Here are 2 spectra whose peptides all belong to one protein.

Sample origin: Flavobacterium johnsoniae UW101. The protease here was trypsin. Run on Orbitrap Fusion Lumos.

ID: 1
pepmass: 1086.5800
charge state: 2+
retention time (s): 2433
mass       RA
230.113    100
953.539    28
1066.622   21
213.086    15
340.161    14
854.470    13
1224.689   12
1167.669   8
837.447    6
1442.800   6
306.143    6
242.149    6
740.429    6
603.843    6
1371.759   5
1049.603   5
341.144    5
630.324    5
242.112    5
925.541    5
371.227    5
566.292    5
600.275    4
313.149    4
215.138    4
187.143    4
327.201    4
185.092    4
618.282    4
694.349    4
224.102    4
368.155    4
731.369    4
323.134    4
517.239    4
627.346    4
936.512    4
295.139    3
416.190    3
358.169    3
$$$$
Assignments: 230.113 is y2, 358.169 is y3, 371.227 is b3, 627.346 is b5, 740.429 is b6, 854.470 is b7, 953.539 is b8, 1066.622 is b9, 1167.669 is b10, 1224.689 is b11, 1371.759 is b12, 1442.800 is b13, 213.086 is y2-NH3, 340.161 is y3-H2O, 341.144 is y3-NH3, 837.447 is b7-NH3, 936.512 is b8-NH3, 1049.603 is b9-NH3, 603.843 is b11-H2O++, 925.541 is a8, 187.143 is internal IT-CO, 215.138 is internal IT, 242.149 is internal QL, 306.143 is internal TGF, 327.201 is internal LNV
Match: KLEQQLNVITGFAGTTLQPN (prob. 0.99)

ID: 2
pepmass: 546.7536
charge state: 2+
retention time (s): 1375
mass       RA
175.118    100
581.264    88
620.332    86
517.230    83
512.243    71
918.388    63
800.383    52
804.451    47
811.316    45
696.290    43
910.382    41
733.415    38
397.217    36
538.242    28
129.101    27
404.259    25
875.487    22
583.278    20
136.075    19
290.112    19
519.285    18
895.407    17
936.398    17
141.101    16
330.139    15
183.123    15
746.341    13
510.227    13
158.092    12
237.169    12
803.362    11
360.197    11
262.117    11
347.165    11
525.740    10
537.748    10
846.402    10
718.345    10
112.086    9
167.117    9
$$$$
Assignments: 175.118 is y1, 347.165 is y3, 510.227 is y4, 581.264 is y5, 696.290 is y6, 811.316 is y7, 910.382 is y8, 183.123 is b1, 397.217 is b3, 512.243 is b4, 583.278 is b5, 746.341 is b6, 803.362 is b7, 918.388 is b8, 158.092 is y1-NH3, 330.139 is y3-NH3, 718.345 is a6, 537.748 is p-H2O++, 538.242 is p-NH3++, 112.086 is immonium R-NH3, 136.075 is immonium Y
Match: (+26)-RVDDAYGDR (prob. 0.90)

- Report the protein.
  Glycine dehydrogenase (decarboxylating) (gcvP, A5FMT0).

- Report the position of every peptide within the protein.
  KLEQQLNVITGFAGTTLQPN (543-562), RVDDAYGDR (926-934).

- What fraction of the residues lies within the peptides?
  3% of the protein: 29 of 949 residues.